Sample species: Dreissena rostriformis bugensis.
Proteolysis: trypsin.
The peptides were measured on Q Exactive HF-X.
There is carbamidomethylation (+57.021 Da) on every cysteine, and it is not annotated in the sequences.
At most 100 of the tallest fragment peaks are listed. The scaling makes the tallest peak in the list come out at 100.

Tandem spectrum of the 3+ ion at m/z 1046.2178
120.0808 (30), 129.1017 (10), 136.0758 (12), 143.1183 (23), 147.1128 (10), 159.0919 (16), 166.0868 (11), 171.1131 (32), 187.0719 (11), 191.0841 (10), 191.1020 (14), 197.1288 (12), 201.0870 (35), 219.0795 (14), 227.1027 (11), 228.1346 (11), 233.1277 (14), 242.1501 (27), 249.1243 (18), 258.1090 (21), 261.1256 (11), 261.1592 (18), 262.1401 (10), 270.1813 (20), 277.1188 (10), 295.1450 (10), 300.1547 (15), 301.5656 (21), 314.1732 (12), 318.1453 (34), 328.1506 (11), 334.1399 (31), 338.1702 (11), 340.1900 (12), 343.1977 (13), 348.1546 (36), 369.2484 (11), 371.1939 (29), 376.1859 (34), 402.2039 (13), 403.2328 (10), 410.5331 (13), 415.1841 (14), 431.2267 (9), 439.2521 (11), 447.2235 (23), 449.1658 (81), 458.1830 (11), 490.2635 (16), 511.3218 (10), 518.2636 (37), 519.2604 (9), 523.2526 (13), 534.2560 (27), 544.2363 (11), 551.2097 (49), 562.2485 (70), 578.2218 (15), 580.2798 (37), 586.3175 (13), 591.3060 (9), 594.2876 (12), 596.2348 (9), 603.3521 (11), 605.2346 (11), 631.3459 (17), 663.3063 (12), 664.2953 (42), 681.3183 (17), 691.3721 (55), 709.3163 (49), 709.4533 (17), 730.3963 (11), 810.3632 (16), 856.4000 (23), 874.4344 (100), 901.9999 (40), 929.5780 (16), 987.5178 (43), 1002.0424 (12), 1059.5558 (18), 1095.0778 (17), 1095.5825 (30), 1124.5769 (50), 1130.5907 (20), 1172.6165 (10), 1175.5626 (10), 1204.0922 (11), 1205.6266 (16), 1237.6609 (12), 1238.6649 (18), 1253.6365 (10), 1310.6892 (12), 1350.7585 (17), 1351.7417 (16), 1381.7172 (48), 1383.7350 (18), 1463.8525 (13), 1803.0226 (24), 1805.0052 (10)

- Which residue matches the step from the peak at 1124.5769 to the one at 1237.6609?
  A residue mass of 113.0841, that of leucine or isoleucine (L/I), matches the observed gap of 113.0840.

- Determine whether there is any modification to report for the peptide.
  Yes, the following: oxidation on M8.

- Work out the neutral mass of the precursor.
  It comes to 3135.632 Da, via (m/z − 1.00728) × 3.

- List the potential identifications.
  GIAEFIVM[Oxidation]AADAEPLEILLHLPLLCEDK (99%)

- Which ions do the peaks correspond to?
  120.0808 (Imm-F), 129.1017 (y_1-H2O), 143.1183 (a_2), 147.1128 (y_1), 171.1131 (b_2), 242.1501 (b_3), 258.1090 (internal AAD), 262.1401 (y_2), 314.1732 (internal IAE), 318.1453 (internal VM[Oxidation]A), 343.1977 (a_4), 348.1546 (internal AEF), 371.1939 (b_4), 490.2635 (a_5), 518.2636 (b_5), 551.2097 (y_4), 603.3521 (a_6), 631.3459 (b_6), 664.2953 (y_5), 874.4344 (y_7), 901.9999 (y_15(2+)), 987.5178 (y_8), 1002.0424 (y_17(2+)), 1059.5558 (y_18(2+)), 1095.0778 (y_19(2+)), 1095.5825 (y_19(2+) 13C), 1124.5769 (y_9), 1130.5907 (y_20(2+)), 1204.0922 (y_21(2+)), 1237.6609 (y_10), 1238.6649 (y_10 13C), 1253.6365 (y_22(2+)), 1350.7585 (y_11), 1383.7350 (y_24(2+)), 1463.8525 (y_12), 1803.0226 (y_15)

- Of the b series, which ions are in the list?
  b2, b3, b4, b5 and b6.